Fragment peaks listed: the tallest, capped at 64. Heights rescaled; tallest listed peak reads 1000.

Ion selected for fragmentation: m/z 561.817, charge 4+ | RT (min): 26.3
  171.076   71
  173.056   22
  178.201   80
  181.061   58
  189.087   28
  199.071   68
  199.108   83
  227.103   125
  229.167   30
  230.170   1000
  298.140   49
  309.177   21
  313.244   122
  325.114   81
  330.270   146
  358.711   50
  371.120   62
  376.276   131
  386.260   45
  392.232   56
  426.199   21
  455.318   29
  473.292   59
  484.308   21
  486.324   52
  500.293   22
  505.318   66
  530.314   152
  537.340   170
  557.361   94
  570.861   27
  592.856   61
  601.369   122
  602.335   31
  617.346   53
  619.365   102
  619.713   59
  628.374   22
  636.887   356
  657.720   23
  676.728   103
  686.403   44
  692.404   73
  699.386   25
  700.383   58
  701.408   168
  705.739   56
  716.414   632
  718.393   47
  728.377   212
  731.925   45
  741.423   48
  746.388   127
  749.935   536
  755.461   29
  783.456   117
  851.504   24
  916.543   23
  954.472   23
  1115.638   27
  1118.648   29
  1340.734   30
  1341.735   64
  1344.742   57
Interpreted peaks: y1 at 376.276; y2 at 505.318; y3 at 619.365; y4 at 716.414; y4++ at 358.711; y5++ at 537.340; y6++ at 601.369; y7++ at 636.887; y8++ at 701.408; y9++ at 749.935; y9+++ at 500.293; y11+++ at 657.720; y12+++ at 676.728; y13+++ at 705.739; b5 at 746.388; y3-NH3 at 602.335; y4-NH3 at 699.386; y6-NH3++ at 592.856; y7-NH3++ at 628.374; y8-H2O++ at 692.404; y9-NH3++ at 741.423; b2-H2O at 199.071; b4-H2O at 371.120; b5-H2O at 728.377; b7-H2O at 954.472; a2 at 189.087; a5 at 718.393; GD internal at 173.056; PE-CO internal at 199.108; PE internal at 227.103; PEA internal at 298.140; PEAQ internal at 426.199; K(tmt)P internal at 455.318; DK(tmt) internal at 473.292; QK(tmt) internal at 486.324; GDK(tmt) internal at 530.314; AQK(tmt) internal at 557.361; SGDK(tmt) internal at 617.346; EAQK(tmt) internal at 686.403; PEAQK(tmt) internal at 783.456; whole tag at 230.170
Best match: ESGDK(tmt)PEAQK(tmt)PNEK(tmt), firm
Mods: a TMT 6/10/11-plex tag on K5, a TMT 6/10/11-plex tag on K10 and a TMT 6/10/11-plex tag on K14; Formula: C88[13C]12H165N22[15N]3O32; Calculated mass: 2243.2366 Da; Intensity explained: 81%; Bond coverage: 12 of 13; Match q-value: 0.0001; Species: Mus musculus

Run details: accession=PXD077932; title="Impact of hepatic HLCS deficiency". Sample source (organism): Mus musculus. The sample: run type: fraction series; material: liver; genotype: Hlcs floxed; time: 24 h fasted; tmt mix: eGFP-injected control and iCre-injected Hlcs liver knockout; fraction: 16. Cleavage enzyme: trypsin. Spectra were recorded on Orbitrap Fusion Lumos using HCD fragmentation.